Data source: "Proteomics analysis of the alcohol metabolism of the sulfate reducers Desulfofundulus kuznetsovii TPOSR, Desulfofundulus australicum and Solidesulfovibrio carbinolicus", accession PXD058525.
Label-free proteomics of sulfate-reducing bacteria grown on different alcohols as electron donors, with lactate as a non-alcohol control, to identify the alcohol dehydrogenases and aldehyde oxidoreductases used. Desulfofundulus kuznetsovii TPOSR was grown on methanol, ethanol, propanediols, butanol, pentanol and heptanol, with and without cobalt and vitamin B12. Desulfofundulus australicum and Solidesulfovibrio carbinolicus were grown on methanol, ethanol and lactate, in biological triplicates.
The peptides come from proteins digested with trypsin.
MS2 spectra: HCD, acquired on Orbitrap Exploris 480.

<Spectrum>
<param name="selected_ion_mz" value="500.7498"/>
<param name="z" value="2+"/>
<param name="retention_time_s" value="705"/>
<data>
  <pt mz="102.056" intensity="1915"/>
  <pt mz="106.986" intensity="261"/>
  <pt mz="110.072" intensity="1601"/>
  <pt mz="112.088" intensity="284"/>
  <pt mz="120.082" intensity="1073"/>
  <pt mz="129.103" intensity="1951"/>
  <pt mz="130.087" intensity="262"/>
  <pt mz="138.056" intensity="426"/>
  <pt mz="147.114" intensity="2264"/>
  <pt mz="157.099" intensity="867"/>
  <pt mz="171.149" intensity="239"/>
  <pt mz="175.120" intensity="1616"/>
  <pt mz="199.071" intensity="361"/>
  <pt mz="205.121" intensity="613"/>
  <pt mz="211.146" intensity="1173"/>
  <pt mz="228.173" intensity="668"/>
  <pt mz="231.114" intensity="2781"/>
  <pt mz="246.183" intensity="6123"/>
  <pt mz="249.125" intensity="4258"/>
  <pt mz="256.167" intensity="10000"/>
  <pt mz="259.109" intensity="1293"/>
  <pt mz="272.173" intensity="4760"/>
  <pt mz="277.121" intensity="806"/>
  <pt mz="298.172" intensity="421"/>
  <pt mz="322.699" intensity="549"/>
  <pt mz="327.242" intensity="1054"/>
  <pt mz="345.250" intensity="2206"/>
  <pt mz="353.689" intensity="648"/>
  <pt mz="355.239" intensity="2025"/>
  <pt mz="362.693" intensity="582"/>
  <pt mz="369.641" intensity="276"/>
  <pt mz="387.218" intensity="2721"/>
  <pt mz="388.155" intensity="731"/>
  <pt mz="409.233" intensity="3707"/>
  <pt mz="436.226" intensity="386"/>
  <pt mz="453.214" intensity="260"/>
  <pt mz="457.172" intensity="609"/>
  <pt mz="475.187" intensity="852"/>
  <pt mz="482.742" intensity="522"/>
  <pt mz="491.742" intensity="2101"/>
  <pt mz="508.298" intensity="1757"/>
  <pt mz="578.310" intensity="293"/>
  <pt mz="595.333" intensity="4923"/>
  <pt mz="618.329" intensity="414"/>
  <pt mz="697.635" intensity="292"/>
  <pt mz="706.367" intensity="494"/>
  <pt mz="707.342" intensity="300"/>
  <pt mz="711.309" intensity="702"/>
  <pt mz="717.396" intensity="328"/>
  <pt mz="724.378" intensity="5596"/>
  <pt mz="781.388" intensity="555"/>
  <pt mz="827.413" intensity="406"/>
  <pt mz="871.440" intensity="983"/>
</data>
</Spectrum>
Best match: EFESVHPR (confidence 99%)
Mass error: +7.6 ppm | Explained intensity: 51% | Protein: Outer membrane protein assembly factor BamD (C3Y92_10390, A0A4V0YQV4) | Location: 99-106 | Precursor neutral mass: 999.485 Da
Interpreted peaks: a1 102.06, immonium H 110.07, immonium R-NH3 112.09, immonium F 120.08, y1 175.12, a2 249.13, b2-H2O 259.11, y2 272.17, b2 277.12, y5++ 298.17, y6-H2O++ 353.69, y6++ 362.69, b3-H2O 388.16, y3 409.23, y7++ 436.23, int. ESVH 453.21, b4-H2O 475.19, prec-H2O++ 491.74, y4 508.30, y5-NH3 578.31, y5 595.33, y6-H2O 706.37, y6-NH3 707.34, b6-H2O 711.31, y6 724.38, y7 871.44